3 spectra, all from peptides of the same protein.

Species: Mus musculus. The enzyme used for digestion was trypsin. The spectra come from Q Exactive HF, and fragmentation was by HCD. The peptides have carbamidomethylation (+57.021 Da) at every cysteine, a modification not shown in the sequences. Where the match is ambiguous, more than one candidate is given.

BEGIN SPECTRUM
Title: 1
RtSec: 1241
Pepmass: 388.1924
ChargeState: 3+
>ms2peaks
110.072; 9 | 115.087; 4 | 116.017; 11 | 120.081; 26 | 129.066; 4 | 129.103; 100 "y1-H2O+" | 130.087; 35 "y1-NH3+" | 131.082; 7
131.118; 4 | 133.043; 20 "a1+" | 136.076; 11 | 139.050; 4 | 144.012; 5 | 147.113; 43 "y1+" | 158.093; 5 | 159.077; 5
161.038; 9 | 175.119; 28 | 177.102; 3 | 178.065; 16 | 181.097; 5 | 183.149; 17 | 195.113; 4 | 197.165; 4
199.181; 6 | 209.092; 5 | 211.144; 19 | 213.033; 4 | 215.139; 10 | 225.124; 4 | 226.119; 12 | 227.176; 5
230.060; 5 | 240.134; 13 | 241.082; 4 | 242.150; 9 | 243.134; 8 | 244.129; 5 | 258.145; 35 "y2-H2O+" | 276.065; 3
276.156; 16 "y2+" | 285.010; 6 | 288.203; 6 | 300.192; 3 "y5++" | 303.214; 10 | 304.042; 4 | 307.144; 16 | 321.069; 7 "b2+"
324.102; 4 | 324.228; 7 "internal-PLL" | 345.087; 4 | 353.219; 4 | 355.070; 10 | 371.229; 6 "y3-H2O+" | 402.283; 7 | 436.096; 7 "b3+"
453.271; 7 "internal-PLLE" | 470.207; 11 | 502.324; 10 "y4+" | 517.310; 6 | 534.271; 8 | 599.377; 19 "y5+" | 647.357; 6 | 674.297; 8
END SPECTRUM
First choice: CCDKPLLEK (firm)

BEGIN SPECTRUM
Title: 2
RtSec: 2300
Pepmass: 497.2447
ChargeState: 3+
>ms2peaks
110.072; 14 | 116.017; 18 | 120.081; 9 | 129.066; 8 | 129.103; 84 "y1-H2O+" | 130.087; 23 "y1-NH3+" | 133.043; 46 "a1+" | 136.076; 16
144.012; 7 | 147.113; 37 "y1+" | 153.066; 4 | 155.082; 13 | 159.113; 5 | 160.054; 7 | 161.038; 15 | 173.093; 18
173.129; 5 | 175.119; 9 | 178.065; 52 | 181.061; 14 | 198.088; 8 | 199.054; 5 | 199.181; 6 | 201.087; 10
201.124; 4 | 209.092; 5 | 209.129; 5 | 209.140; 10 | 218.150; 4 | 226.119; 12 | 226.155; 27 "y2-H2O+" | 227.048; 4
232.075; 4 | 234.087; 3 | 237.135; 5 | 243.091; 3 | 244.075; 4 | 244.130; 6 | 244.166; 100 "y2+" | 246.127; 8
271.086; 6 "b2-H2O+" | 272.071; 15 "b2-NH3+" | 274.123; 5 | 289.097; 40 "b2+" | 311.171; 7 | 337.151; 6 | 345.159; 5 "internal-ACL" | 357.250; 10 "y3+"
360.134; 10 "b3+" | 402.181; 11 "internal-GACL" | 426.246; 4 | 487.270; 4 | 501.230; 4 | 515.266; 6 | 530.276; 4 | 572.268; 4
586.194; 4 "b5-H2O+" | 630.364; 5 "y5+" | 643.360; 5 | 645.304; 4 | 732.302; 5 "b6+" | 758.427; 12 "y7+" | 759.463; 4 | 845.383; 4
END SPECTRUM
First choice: CQAEDKGACLLPK (firm)

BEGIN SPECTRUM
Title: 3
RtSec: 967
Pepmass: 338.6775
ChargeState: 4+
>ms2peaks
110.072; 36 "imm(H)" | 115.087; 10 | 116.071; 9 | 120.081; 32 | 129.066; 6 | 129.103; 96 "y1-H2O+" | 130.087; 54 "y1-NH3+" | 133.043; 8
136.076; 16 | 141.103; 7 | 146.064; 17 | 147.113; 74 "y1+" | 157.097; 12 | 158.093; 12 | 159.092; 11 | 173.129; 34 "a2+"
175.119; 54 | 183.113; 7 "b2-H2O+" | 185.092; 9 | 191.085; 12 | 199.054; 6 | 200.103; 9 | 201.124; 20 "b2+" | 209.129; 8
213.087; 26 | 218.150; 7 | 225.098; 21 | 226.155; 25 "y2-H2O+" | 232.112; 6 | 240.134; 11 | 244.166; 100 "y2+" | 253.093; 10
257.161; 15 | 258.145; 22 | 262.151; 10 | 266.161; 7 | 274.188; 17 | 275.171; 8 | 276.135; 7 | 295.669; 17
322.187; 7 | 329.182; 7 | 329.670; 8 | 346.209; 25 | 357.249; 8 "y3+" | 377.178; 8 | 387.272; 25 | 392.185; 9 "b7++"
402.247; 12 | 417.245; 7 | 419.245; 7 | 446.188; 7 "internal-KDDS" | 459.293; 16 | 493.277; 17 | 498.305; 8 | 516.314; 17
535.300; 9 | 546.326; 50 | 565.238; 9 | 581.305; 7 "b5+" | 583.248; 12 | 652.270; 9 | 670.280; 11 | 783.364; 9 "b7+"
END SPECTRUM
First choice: LSHKDDSPDLPK (firm)

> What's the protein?
Albumin (ALB, P02769, Bos taurus).

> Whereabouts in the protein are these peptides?
LSHKDDSPDLPK (127-138), CQAEDKGACLLPK (192-204), CCDKPLLEK (301-309).

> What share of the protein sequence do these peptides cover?
Covered: 34 of 607 residues = 6%.